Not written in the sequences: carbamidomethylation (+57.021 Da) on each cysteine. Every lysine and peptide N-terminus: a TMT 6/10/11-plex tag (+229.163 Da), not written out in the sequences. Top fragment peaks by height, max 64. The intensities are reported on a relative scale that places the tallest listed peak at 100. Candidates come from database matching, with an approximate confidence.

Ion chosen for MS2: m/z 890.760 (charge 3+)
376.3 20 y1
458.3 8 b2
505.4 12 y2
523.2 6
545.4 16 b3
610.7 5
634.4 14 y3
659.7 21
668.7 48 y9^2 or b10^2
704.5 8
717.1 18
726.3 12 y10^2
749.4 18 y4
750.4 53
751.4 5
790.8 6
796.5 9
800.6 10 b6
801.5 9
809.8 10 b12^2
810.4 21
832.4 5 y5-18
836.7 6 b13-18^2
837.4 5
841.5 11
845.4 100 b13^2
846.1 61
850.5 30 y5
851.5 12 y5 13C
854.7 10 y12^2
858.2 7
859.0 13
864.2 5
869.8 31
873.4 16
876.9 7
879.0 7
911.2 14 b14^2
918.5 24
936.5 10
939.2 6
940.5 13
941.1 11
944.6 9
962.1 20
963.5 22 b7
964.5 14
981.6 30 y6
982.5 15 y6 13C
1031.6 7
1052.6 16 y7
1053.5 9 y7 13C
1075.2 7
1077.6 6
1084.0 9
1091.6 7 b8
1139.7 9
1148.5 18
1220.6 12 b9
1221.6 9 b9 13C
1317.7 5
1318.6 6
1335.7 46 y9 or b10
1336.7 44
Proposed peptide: VESPGTYQQ[Deamidated]DPWAMTDEEK
Estimated probability: 80%
Not ruled out: VESPGTYQ[Deamidated]QDPWAMTDEEK (15%)
Source protein: AH receptor-interacting protein (AIP, O00170)

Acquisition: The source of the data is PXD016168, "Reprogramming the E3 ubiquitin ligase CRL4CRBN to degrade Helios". The biological material was derived from Homo sapiens. Sample details: run type: fraction series; strain: Jurkat; material: cells; health: T-cell acute lymphoblastic leukemia cell line; time: 4 hours; tmt channels: vehicle (DMSO) x3, ALV1 1 µM, ALV2 1 µM; fraction: 10. The proteins underwent trypsin digestion. Fragmentation by CID; spectra measured on Orbitrap Fusion Lumos. The fragment scans are low resolution (about ±0.5 m/z).